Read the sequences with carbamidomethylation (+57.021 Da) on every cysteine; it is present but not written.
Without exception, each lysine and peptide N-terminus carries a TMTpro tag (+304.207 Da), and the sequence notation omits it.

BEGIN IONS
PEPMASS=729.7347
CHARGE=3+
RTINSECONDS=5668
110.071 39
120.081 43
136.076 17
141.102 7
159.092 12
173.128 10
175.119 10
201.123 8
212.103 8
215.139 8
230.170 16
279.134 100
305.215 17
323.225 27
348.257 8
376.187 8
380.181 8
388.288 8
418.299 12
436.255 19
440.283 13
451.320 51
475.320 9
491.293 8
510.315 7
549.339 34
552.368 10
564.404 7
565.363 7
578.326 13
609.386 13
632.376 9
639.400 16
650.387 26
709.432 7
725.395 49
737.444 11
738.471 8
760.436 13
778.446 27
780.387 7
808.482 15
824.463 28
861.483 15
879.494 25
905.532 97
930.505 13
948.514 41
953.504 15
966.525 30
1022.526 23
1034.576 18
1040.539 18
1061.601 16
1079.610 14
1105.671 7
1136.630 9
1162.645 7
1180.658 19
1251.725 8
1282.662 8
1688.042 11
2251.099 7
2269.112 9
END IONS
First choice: WSFVESLEPAQVVHVR (confidence 99%)
Modifications: only the fixed ones
Error: +0.6 ppm
Intensity explained: 38%
Protein match: Large ribosomal subunit protein mL45 (Mrpl45, A0A8I5ZTB9)
Residues: 171-186
Fragment assignments: {"905.532": "y8", "725.395": "b3", "120.081": "Imm-F", "110.071": "Imm-H", "824.463": "b4", "1022.526": "b6-H2O", "1040.539": "b6", "1034.576": "y9", "305.215": "whole tag", "953.504": "b5", "808.482": "y7", "609.386": "y5", "578.326": "b2", "159.092": "Imm-W", "737.444": "y6", "175.119": "y1", "1282.662": "b8", "376.187": "int FVE", "491.293": "b1", "510.315": "y4"}

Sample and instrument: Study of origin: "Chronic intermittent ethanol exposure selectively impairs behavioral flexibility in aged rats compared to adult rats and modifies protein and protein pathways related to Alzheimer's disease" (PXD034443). Organism(s): Rattus norvegicus. Sample conditions: material: hippocampus; time: young adult (8 weeks old at start); tmt mix: ethanol gavage and water gavage rats; fraction: 8. Cleavage enzyme: trypsin. Acquisition was done on Q Exactive HF.